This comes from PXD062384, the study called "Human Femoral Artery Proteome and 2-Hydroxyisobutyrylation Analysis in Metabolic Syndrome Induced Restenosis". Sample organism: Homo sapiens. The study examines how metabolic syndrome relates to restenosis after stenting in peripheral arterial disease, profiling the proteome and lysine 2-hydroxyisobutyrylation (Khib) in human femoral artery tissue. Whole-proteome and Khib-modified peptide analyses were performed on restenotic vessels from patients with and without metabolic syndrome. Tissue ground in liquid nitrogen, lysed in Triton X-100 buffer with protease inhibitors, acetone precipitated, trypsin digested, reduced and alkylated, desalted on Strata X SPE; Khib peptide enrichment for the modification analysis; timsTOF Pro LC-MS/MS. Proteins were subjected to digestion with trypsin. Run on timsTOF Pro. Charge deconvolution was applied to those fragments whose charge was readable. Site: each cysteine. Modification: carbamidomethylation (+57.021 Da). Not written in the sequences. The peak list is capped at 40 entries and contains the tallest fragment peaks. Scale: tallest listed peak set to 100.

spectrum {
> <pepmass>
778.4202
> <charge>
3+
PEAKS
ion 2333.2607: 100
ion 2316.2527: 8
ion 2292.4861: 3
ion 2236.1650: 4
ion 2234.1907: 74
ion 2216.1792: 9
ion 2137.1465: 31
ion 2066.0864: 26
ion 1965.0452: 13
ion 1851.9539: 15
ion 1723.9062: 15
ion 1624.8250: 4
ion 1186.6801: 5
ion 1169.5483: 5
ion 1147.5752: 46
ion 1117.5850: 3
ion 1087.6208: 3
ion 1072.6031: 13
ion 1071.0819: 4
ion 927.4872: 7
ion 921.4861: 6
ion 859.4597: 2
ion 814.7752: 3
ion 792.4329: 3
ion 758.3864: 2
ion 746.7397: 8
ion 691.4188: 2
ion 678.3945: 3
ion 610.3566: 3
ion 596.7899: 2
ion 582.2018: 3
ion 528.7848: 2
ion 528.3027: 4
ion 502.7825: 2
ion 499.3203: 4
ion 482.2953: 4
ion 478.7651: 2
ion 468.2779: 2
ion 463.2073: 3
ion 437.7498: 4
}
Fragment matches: 482.30 b(5); 610.36 b(6); 678.39 y(5); 691.42 b(7)-18; 792.43 y(6); 921.49 y(7); 1117.59 y(19)^2; 1169.55 y(9); 1624.83 y(13); 1723.91 y(14); 1851.95 y(15); 1965.05 y(16); 2066.09 y(17); 2137.15 y(18); 2216.18 y(19)-18; 2234.19 y(19); 2333.26 precursor
Match: VPATLQVLQTLPEENYQVLR with a sodium ion in place of a proton (+21.982 Da); the site is not settled (confidence 0.90)
Protein: Rho GTPase-activating protein 1 (ARHGAP1, Q07960) | Protein positions: 350-369